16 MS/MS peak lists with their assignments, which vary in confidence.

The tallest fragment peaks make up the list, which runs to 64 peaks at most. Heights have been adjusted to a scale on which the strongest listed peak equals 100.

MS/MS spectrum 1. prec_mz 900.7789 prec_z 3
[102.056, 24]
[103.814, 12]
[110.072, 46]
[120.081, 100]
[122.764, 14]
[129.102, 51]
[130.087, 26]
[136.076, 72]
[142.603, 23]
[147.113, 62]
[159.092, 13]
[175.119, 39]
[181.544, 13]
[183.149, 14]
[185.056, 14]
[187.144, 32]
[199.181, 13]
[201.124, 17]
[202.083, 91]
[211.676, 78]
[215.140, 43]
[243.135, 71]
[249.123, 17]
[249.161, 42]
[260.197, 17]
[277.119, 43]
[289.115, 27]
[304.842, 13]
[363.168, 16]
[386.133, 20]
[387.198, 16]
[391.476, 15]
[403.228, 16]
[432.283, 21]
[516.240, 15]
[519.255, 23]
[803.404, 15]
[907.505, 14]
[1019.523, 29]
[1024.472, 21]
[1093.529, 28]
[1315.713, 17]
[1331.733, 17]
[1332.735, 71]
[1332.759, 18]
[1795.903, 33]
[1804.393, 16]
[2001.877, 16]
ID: SNSNLFEINC[+71.0371]NEEKLESFVTALK
ID confidence: 90%
Alternative assignments: none found
Protein's organism: Bacillus subtilis
Fragment ions: 147.113 = y1, 260.197 = y2, 432.283 = y4, 1795.903 = y15, 1019.523 = y17^2+, 202.083 = b2, 289.115 = b3, 516.240 = b5, 129.102 = y1-18, 130.087 = y1-17, 185.056 = b2-17, 386.133 = b4-17, 102.056 = immonium E, 120.081 = immonium F

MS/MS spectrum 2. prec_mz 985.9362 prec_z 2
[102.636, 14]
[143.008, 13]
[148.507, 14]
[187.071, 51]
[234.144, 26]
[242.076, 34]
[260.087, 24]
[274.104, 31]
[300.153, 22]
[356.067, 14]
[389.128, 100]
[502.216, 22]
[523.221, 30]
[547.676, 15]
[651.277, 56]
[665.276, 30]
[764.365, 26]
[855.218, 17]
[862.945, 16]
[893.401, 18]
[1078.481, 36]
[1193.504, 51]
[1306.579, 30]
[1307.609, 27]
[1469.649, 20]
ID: DSGEIYIDGQEIGAC[+71.0371]DSK
ID confidence: 90%
Alternative assignments: none found
Protein's organism: Bacillus subtilis
Fragment ions: 234.144 = y2, 523.221 = y4, 651.277 = y6, 764.365 = y7, 1193.504 = y11, 1306.579 = y12, 1469.649 = y13, 260.087 = b3, 389.128 = b4, 502.216 = b5, 665.276 = b6, 893.401 = b8, 1078.481 = b10, 242.076 = b3-18, 187.071 = int GE, 274.104 = int SGE, 300.153 = int GEI

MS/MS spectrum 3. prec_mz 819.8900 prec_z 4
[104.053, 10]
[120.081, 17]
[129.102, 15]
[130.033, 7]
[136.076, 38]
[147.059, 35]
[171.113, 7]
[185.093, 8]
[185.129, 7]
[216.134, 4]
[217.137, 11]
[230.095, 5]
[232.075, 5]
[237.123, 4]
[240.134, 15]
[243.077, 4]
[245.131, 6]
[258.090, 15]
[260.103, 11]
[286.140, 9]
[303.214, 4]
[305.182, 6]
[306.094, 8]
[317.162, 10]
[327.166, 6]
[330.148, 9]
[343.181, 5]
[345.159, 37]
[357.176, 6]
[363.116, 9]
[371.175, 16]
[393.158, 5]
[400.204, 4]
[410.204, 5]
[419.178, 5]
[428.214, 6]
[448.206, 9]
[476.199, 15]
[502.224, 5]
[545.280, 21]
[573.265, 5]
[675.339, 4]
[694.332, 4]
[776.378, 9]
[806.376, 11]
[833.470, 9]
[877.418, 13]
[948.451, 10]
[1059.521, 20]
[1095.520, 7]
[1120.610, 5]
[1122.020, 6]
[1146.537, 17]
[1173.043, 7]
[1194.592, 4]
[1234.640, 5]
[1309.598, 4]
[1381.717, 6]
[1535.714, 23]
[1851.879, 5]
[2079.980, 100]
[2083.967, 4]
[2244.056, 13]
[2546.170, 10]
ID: IGC[+71.0371]MIAATTTYPMTSKPEDVFAAMENERK
ID confidence: 90%
Alternative assignments: none found
Protein's organism: Bacillus subtilis
Fragment ions: 303.214 = y2, 675.339 = y5, 806.376 = y6, 877.418 = y7, 948.451 = y8, 1095.520 = y9, 1194.592 = y10, 1309.598 = y11, 1535.714 = y13, 1851.879 = y16, 2079.980 = y18, 1122.020 = y19^2+, 2546.170 = y22, 171.113 = b2, 345.159 = b3, 476.199 = b4, 129.102 = y1-18, 317.162 = a3, 448.206 = a4, 185.129 = int IA, 216.134 = int SK, 217.137 = int MI-28, 232.075 = int GC[+71.0371], 245.131 = int MI, 306.094 = int C[+71.0371]M, 330.148 = int PMT, 363.116 = int GC[+71.0371]M, 419.178 = int C[+71.0371]MI, 104.053 = immonium M, 120.081 = immonium F, 136.076 = immonium Y

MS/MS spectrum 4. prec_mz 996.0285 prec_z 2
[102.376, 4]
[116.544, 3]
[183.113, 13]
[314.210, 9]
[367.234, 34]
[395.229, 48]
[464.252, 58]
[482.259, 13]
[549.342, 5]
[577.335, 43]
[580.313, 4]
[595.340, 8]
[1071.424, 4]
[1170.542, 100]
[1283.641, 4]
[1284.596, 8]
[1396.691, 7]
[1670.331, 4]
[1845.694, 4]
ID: [Gln->pyro-Glu]-QGLISIIIPSYNEGYNVK
ID confidence: 90%
Alternative assignments: none found
Bond coverage: 6 of 17
Protein's organism: Bacillus subtilis
Fragment ions: 580.313 = y5, 1170.542 = y10, 1283.641 = y11, 1396.691 = y12, 395.229 = b4, 482.259 = b5, 595.340 = b6, 464.252 = b5-18, 577.335 = b6-18, 367.234 = a4, 314.210 = int LIS

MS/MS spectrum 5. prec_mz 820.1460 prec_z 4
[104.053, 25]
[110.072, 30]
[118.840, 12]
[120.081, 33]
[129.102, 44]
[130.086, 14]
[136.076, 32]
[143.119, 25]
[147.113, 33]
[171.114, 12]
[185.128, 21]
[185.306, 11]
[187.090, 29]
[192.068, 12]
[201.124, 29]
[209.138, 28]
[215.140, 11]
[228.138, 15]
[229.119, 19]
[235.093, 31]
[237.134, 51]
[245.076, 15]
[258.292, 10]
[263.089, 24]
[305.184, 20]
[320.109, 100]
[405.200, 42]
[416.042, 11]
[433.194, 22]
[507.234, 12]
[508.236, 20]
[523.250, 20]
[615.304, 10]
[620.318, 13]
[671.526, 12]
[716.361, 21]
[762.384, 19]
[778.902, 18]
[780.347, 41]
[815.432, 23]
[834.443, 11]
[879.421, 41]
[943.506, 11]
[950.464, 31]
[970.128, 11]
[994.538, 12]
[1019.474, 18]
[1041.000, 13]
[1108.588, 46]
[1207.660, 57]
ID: HVSMELGGHAPLIVDEDADIDLAVEQAM[Oxidation]ASK
ID confidence: 90%
Alternative assignments: none found
Bond coverage: 10 of 30
Protein's organism: Bacillus subtilis
Fragment ions: 147.113 = y1, 305.184 = y3, 523.250 = y5, 780.347 = y7, 879.421 = y8, 950.464 = y9, 237.134 = b2, 1019.474 = b10, 615.304 = b12^2+, 778.902 = b15^2+, 129.102 = y1-18, 130.086 = y1-17, 716.361 = y7-64, 209.138 = a2, 104.053 = immonium M, 110.072 = immonium H

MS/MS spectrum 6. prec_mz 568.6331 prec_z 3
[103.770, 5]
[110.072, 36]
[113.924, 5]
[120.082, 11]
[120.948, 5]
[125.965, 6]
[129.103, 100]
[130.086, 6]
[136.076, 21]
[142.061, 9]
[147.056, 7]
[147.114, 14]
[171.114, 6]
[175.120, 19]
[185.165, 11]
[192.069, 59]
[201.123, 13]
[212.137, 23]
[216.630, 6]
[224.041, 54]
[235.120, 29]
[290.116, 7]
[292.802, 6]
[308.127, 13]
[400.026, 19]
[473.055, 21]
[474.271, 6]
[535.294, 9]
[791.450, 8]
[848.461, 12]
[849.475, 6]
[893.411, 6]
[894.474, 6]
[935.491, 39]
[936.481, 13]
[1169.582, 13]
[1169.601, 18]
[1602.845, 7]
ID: KYGSVPHSGFGLGLER
ID confidence: 90%
Alternative assignments: none found
Bond coverage: 6 of 15
Protein's organism: Bacillus subtilis
Fragment ions: 175.120 = y1, 474.271 = y4, 791.450 = y7, 848.461 = y8, 935.491 = y9, 1169.601 = y11, 535.294 = b5, 290.116 = int YGS-18, 308.127 = int YGS, 110.072 = immonium H, 120.082 = immonium F, 136.076 = immonium Y

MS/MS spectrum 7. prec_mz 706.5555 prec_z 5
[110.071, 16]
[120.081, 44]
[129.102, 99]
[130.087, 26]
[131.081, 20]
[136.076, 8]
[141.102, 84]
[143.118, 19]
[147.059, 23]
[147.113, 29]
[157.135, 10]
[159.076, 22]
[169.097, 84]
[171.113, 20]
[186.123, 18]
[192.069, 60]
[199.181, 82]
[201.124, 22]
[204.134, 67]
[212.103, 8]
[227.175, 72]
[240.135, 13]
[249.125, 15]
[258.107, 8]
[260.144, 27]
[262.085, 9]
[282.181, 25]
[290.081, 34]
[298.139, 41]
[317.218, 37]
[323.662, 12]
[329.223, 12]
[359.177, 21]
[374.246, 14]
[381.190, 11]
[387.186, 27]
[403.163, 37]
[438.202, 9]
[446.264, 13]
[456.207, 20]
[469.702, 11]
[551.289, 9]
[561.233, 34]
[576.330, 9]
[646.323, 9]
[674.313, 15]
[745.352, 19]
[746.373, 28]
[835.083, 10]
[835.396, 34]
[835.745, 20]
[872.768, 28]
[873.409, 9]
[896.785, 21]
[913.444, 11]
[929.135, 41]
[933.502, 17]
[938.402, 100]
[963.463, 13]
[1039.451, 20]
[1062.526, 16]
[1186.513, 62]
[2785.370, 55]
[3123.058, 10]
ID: TGIDC[+71.0371]LAPALGSVHGPYKGEPNLGFKEMEEIGK
ID confidence: 90%
Alternative assignments: none found
Protein's organism: Bacillus subtilis
Fragment ions: 147.113 = y1, 204.134 = y2, 317.218 = y3, 446.264 = y4, 835.396 = y7, 963.463 = y8, 746.373 = y13^2+, 835.083 = y23^3+, 872.768 = y24^3+, 159.076 = b2, 387.186 = b4, 561.233 = b5, 674.313 = b6, 745.352 = b7, 913.444 = b9, 129.102 = y1-18, 130.087 = y1-17, 186.123 = y2-18, 131.081 = a2, 646.323 = a6, 240.135 = int APA, 282.181 = int LAP, 359.177 = int C[+71.0371]LA, 381.190 = int GSVH, 403.163 = int IDC[+71.0371], 110.071 = immonium H, 120.081 = immonium F, 136.076 = immonium Y

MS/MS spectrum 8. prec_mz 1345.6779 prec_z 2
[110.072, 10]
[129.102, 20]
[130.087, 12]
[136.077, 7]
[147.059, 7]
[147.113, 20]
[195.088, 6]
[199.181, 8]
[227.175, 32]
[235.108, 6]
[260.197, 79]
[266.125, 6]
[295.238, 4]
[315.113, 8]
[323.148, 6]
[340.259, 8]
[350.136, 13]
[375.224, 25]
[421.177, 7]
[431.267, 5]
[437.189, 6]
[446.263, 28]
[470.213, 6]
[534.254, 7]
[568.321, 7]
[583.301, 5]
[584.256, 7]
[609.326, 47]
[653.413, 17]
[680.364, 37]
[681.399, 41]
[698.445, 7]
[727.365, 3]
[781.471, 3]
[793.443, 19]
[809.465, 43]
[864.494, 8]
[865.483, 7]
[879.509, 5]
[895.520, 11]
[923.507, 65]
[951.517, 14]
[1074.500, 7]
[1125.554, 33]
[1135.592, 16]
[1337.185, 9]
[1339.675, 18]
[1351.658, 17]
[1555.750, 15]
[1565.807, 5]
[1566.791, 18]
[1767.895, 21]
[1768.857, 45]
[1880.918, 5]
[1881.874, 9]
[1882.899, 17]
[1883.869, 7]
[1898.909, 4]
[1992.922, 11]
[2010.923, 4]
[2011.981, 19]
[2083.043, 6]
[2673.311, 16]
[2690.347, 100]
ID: ILIFGHQNPDTDTIC[+71.0371]SAIAYADLK
ID confidence: 90%
Alternative assignments: none found
Protein's organism: Bacillus subtilis
Fragment ions: 147.113 = y1, 260.197 = y2, 375.224 = y3, 446.263 = y4, 609.326 = y5, 680.364 = y6, 793.443 = y7, 864.494 = y8, 951.517 = y9, 1125.554 = y10, 1339.675 = y12, 1555.750 = y14, 1881.874 = y17, 227.175 = b2, 340.259 = b3, 681.399 = b6, 809.465 = b7, 923.507 = b8, 1135.592 = b10, 1351.658 = b12, 1565.807 = b14, 129.102 = y1-18, 130.087 = y1-17, 1992.922 = y18-17, 1880.918 = b17-17, 199.181 = a2, 653.413 = a6, 781.471 = a7, 895.520 = a8, 1337.185 = p-17^2+, 2690.347 = p, 195.088 = int GH, 235.108 = int AY, 266.125 = int HQ, 323.148 = int GHQ, 350.136 = int YAD, 431.267 = int LIFG, 437.189 = int GHQN, 470.213 = int FGHQ, 110.072 = immonium H, 136.077 = immonium Y

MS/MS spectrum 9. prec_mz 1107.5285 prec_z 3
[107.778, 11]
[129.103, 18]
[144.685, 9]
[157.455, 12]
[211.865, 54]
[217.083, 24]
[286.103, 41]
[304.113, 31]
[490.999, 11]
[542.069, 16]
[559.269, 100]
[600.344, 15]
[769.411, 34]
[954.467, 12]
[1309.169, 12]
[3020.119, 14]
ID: SESLPVGFAKPDMNIFIM[Oxidation]DEEGQPLPEGEK
ID confidence: 35%
Alternative assignments: SESLPVGFAKPDM[Oxidation]NIFIMDEEGQPLPEGEK (prob. 20%); something unlisted (prob. 45%)
Fragment ions, taking the likeliest candidate: 559.269 = y5, 769.411 = y7, 217.083 = b2, 304.113 = b3, 129.103 = y1-18, 286.103 = b3-18

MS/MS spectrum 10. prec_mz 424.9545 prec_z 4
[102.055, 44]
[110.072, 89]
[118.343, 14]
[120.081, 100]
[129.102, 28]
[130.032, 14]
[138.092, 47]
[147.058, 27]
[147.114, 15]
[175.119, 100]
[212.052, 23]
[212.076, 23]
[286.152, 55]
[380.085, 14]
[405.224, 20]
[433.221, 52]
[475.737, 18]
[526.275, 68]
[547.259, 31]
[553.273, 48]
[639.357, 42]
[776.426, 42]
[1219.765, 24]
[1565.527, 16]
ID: REFNEAC[+71.0371]HLHVDR
ID confidence: 90%
Alternative assignments: none found
Fragment ions: 175.119 = y1, 526.275 = y4, 639.357 = y5, 776.426 = y6, 475.737 = y7^2+, 286.152 = b2, 433.221 = b3, 547.259 = b4, 405.224 = a3, 102.055 = immonium E, 110.072 = immonium H, 120.081 = immonium F

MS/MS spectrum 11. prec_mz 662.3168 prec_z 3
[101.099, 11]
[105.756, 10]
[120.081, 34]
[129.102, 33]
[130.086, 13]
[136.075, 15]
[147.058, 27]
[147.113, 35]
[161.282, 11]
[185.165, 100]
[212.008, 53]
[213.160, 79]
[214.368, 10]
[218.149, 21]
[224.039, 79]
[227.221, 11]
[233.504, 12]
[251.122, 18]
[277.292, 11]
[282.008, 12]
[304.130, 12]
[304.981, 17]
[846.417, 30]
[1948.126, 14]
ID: VLMFC[+71.0371]SGTGTAEEQELAK
ID confidence: 60%
Alternative assignments: something unlisted (prob. 40%)
Fragment ions: 147.113 = y1, 218.149 = y2, 846.417 = y7, 213.160 = b2, 129.102 = y1-18, 130.086 = y1-17, 185.165 = a2, 120.081 = immonium F

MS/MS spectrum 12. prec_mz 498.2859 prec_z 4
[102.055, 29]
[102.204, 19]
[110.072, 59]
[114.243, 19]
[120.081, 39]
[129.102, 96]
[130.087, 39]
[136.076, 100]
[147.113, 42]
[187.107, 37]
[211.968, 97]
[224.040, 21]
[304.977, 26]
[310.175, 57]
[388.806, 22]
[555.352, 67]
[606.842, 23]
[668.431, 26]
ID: KLEALLVEGERIESIYK
ID confidence: 90%
Alternative assignments: none found
Bond coverage: 4 of 16
Protein's organism: Bacillus subtilis
Fragment ions: 147.113 = y1, 310.175 = y2, 555.352 = b5, 668.431 = b6, 129.102 = y1-18, 130.087 = y1-17, 102.055 = immonium E, 136.076 = immonium Y

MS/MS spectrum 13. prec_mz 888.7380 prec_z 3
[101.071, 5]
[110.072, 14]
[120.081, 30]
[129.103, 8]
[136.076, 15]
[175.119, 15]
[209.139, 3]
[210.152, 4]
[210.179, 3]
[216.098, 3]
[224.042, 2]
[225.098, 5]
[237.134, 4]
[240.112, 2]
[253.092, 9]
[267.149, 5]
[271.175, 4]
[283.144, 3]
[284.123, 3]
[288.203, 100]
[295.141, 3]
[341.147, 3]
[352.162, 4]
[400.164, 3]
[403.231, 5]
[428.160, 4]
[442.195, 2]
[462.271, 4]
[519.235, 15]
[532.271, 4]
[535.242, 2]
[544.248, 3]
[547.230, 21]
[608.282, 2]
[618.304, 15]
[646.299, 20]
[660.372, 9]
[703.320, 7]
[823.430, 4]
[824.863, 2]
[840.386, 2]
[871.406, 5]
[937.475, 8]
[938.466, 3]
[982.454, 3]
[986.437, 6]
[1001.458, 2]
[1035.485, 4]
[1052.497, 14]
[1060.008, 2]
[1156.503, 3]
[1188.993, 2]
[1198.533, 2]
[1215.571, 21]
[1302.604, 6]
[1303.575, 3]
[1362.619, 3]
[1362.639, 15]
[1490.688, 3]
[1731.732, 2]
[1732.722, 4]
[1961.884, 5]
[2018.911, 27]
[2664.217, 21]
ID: FFDHVGPADTSQFYDNYKEDIR
ID confidence: 99%
Alternative assignments: none found
Bond coverage: 18 of 21
Protein's organism: Bacillus subtilis
Fragment ions: 175.119 = y1, 288.203 = y2, 403.231 = y3, 532.271 = y4, 660.372 = y5, 823.430 = y6, 937.475 = y7, 1052.497 = y8, 1215.571 = y9, 608.282 = y9^2+, 1362.639 = y10, 1490.688 = y11, 1961.884 = y16, 2018.911 = y17, 295.141 = b2, 547.230 = b4, 646.299 = b5, 703.320 = b6, 352.162 = b6^2+, 871.406 = b8, 986.437 = b9, 544.248 = b10^2+, 1188.993 = b20^2+, 271.175 = y2-17, 1035.485 = y8-17, 1198.533 = y9-17, 1001.458 = y17-17^2+, 535.242 = b10-18^2+, 1156.503 = b11-18, 267.149 = a2, 519.235 = a4, 618.304 = a5, 2664.217 = p, 209.139 = int HV-28, 216.098 = int SQ, 225.098 = int DH-28, 237.134 = int HV, 253.092 = int DH, 284.123 = int PAD, 341.147 = int GPAD, 400.164 = int FDH, 101.071 = immonium Q, 110.072 = immonium H, 120.081 = immonium F, 136.076 = immonium Y

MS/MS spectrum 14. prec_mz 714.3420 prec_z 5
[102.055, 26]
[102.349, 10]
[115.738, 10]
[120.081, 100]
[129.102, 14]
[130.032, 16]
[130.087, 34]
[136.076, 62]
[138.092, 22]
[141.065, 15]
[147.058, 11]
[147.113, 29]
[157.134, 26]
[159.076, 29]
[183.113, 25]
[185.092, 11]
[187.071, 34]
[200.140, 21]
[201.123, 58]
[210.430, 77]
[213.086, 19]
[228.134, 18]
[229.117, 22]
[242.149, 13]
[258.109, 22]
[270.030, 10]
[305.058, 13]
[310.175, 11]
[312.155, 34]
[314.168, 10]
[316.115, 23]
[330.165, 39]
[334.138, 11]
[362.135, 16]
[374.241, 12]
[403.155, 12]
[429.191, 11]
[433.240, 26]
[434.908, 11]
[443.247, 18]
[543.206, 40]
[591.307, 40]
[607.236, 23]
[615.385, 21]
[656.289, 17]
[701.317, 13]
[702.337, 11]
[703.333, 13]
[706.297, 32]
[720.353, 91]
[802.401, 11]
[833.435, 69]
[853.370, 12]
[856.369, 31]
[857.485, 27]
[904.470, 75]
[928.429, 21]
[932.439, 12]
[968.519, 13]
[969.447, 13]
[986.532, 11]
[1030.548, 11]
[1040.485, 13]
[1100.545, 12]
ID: GEEQYVFADC[+71.0371]AINIAPDSQDLAEIAIESANTAK
ID confidence: 90%
Alternative assignments: none found
Protein's organism: Bacillus subtilis
Fragment ions: 147.113 = y1, 433.240 = y4, 591.307 = y6, 720.353 = y7, 833.435 = y8, 904.470 = y9, 187.071 = b2, 316.115 = b3, 607.236 = b5, 706.297 = b6, 853.370 = b7, 129.102 = y1-18, 130.087 = y1-17, 200.140 = y2-18, 201.123 = y2-17, 702.337 = y7-18, 703.333 = y7-17, 159.076 = a2, 185.092 = int PD-28, 213.086 = int PD, 228.134 = int IN, 229.117 = int DL, 258.109 = int EQ, 312.155 = int IES-18, 314.168 = int LAE, 330.165 = int IES, 334.138 = int FAD, 543.206 = int PDSQD, 656.289 = int PDSQDL, 102.055 = immonium E, 120.081 = immonium F, 136.076 = immonium Y

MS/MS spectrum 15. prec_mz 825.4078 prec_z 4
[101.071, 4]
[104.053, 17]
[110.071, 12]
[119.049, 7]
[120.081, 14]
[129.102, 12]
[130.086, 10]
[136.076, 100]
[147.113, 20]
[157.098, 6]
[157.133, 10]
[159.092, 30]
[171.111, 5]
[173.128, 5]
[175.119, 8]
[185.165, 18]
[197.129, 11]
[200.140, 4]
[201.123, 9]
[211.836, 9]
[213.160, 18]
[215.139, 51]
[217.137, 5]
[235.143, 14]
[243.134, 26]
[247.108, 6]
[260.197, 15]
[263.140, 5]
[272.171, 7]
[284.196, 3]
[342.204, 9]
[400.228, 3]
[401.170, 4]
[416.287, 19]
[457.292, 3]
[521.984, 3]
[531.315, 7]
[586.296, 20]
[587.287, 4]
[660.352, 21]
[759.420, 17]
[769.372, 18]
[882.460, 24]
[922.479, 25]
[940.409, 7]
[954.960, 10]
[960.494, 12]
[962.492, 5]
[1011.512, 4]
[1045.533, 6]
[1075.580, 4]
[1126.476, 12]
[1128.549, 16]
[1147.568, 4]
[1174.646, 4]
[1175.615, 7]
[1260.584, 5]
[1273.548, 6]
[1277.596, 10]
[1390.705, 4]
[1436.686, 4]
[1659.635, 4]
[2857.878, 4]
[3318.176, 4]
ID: AIWHGGFIYTMLEEGDRTEAVYVEDGVIK
ID confidence: 90%
Alternative assignments: none found
Bond coverage: 12 of 28
Protein's organism: Bacillus subtilis
Fragment ions: 147.113 = y1, 260.197 = y2, 416.287 = y4, 531.315 = y5, 660.352 = y6, 759.420 = y7, 922.479 = y8, 954.960 = y17^2+, 1011.512 = y18^2+, 769.372 = b7, 882.460 = b8, 1045.533 = b9, 1277.596 = b11, 1390.705 = b12, 129.102 = y1-18, 130.086 = y1-17, 1075.580 = y10-17, 1128.549 = b10-18, 157.133 = a2, 157.098 = int GV, 171.111 = int AV, 185.165 = int VI-28, 213.160 = int VI, 215.139 = int LE-28, 235.143 = int VY-28, 243.134 = int LE, 263.140 = int VY, 104.053 = immonium M, 110.071 = immonium H, 120.081 = immonium F, 136.076 = immonium Y, 159.092 = immonium W

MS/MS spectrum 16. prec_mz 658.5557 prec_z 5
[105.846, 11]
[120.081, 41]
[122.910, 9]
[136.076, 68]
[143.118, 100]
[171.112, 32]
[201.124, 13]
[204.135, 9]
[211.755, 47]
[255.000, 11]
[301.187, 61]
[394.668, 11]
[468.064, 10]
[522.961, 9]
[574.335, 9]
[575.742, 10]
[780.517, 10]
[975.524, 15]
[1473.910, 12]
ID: GIASSFQSALHILGEHHIDLILLDIYMPGK
ID confidence: 60%
Alternative assignments: something unlisted (prob. 40%)
Fragment ions: 204.135 = y2, 301.187 = y3, 171.112 = b2, 143.118 = a2, 120.081 = immonium F, 136.076 = immonium Y

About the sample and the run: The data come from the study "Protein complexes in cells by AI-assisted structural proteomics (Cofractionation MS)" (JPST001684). Species sampled: Bacillus subtilis subsp. subtilis str. 168. The proteins had been digested by trypsin. Spectrometer: Q Exactive.